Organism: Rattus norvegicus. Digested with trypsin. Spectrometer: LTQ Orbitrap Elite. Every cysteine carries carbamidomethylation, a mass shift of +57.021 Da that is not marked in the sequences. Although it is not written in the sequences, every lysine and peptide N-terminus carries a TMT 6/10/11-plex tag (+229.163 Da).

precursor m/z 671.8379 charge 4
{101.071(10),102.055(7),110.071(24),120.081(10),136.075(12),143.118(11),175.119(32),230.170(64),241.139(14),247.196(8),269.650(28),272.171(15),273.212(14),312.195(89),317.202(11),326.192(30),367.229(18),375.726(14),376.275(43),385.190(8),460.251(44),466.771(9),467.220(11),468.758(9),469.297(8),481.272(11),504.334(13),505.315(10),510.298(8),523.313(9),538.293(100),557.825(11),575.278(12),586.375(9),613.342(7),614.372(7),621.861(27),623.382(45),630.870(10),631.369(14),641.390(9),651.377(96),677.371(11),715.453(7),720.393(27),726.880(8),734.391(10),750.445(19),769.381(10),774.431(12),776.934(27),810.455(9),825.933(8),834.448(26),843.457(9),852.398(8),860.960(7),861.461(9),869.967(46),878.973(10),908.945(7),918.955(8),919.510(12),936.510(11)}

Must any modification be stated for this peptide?
Yes. To be listed: phosphorylation on S10 and phosphorylation on S13.

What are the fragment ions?
538.29 = b4 | 651.38 = b5 | 230.17 = cleaved tag | 623.38 = a5 | 460.25 = y4 | 175.12 = y1 | 326.19 = b5++ | 269.65 = b4++ | 110.07 = Imm-H | 750.45 = b6 | 367.23 = b1 | 241.14 = b3++ | 375.73 = b6++ | 575.28 = y5 | 557.83 = y8-H3PO4++ | 481.27 = b3 | 936.51 = b8 | 101.07 = Imm-Q | 769.38 = y11-H3PO4++ | 586.38 = int. LKD | 466.77 = y6++ | 468.76 = b8++ | 523.31 = y7++ | 918.96 = y14-H3PO4++ | 510.30 = a4 | 102.06 = Imm-E

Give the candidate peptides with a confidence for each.
HGGGIVADLS(+79.97)QQS(+79.97)LKDGVER (0.99)

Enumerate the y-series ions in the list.
y1, y4, y5, y6 and y7.

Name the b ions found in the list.
b1, b3, b4, b5, b6 and b8.

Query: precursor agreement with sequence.
Against the calculated m/z of 671.8357, the error is +3.3 ppm.

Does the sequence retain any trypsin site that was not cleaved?
Number missed: 1, directly after K15.